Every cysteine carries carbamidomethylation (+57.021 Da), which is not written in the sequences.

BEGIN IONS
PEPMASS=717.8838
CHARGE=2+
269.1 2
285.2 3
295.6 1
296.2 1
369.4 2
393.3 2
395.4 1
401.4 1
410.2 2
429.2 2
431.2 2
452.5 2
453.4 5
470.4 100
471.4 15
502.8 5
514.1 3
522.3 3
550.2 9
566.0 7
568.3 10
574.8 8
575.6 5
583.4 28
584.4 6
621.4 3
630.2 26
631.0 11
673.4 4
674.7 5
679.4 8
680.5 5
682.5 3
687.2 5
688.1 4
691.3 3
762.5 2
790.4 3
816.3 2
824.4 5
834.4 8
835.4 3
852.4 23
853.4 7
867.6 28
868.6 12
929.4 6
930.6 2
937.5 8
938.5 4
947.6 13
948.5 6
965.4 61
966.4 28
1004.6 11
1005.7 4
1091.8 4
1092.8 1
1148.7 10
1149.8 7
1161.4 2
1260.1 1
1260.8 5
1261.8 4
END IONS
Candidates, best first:
  SAQGSHFHIPVVR - 99%
Modifications: none
Elemental formula: C64H99N21O17
Theoretical neutral mass: 1433.7528 Da
Error: +0.2 ppm
Bonds covered: 6 of 12
Taxon: Bacillus subtilis
Order not fixed by the main ion series: S1-Q3, F7-H8, P10-R13
Annotated peaks: 470.4 y4, 965.4 b9, 867.6 y7, 966.4 b9 isotope, 583.4 y5, 852.4 b8, 471.4 y4 isotope, 947.6 b9-H2O, 868.6 y7 isotope, 1004.6 y8, 1148.7 y10, 568.3 b6, 550.2 b6-H2O, 937.5 a9, 834.4 b8-H2O, 574.8 y10^2+, 853.4 b8 isotope, 1149.8 y10 isotope, 584.4 y5 isotope, 453.4 y4-NH3, 502.8 y8^2+, 824.4 a8, 1091.8 y9, 1005.7 y8 isotope, 431.2 b5, 269.1 b3-H2O, 1092.8 y9 isotope

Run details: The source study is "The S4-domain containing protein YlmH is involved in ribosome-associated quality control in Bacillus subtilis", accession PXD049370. Derived from Bacillus subtilis subsp. subtilis str. 168. Conditions of this sample: strain: 168; material: cells; medium: LB; extract: anti-FLAG affinity pull-down, in-gel tryptic digest. Protein cleavage by trypsin. Spectra were acquired on Q Exactive Plus. Fragment m/z values are accurate only to about 0.5.